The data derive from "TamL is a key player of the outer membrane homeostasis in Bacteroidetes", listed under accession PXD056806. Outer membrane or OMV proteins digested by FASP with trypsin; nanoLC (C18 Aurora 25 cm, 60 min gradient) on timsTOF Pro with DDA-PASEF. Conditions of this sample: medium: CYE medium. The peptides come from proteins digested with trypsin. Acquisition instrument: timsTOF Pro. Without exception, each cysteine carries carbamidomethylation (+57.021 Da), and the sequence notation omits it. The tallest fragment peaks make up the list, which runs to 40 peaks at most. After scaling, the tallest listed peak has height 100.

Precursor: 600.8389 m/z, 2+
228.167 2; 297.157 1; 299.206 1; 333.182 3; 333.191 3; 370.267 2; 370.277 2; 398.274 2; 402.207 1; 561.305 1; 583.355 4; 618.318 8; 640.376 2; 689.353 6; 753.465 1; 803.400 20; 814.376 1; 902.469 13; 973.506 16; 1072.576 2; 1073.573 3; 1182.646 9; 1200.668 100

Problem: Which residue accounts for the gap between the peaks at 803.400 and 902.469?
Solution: The interval measures 99.069 and matches valine (V), residue mass 99.068.

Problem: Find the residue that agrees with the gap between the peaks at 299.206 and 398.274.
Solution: The residue matching the gap of 99.068 is valine (V), residue mass 99.068.

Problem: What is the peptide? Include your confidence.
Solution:
#1 KVAVNAGIDASR (99%)

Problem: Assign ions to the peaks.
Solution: parent (1200.668), y8 (803.400), y10 (973.506), y9 (902.469), y6 (618.318), y7 (689.353), b6 (583.355), y3 (333.191), b4 (398.274), y11 (1072.576), b2 (228.167), b7 (640.376), y8^2 (402.207), y5 (561.305), b8 (753.465), b3 (299.206)

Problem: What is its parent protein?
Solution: OmpA-OmpF porin, OOP family (SAMN05444388_104169, A0A1M6V170), residues 378 to 389 (shared; other genes: 1).

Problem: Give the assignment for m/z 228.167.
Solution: That's b2 at m/z 228.167, in other words the first 2 residues (KV), charge 1+.